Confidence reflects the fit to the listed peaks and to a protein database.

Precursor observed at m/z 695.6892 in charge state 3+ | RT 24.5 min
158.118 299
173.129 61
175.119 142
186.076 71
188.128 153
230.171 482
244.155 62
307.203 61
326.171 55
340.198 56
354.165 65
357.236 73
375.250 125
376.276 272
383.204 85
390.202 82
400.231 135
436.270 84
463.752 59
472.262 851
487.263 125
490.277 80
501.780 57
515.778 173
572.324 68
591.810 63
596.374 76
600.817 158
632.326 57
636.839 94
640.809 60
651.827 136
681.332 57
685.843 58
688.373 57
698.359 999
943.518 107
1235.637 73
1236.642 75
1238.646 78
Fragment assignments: y(1) +R = 175.119, y(4) +PAG = 400.231, y(5) +S = 487.263, y(7) +PN = 698.359, b(3)++ +(+229.16)-RLN = 307.203, b(6) +QSD = 943.518, b(6)++ = 472.262, b(7)++ +S = 515.778, b(8)++ +I = 572.324, b(9)++ +E = 636.839, y(4)-NH3 = 383.204, y(7)-NH3 = 681.332, b(3)-NH3 = 596.374, b(6)-NH3++ = 463.752, b(10)-NH3++ = 685.843, whole tag = 230.171
Proposed peptide: (+229.16)-RLNQSDSIEDPNSPAGR - secure
Mods: a TMT 6/10/11-plex tag on the N-terminus
Formula: C82[13C]4H142N27[15N]O32
Precursor error: +0.4 ppm
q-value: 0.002
Protein match: Protein Hook homolog 3 (Hook3, Q8BUK6)
Location: 226-242
Peptide ends: one end was not made by the enzyme

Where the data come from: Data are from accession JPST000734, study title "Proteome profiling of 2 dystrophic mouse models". The sample was sourced from Mus musculus. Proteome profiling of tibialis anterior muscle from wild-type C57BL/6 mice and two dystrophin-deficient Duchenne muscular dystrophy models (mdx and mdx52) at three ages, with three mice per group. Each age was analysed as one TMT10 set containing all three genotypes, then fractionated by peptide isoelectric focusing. Sample details: strain: C57BL/6 background; material: tibialis anterior muscle; health: mixed: healthy and Duchenne muscular dystrophy models; time: 16 weeks of age; multiplexed genotypes: wild type, mdx, mdx52 (3 mice each); fraction: IEF fraction 49. The sample was digested using trypsin. Acquisition details: instrument Q Exactive, fragmentation HCD.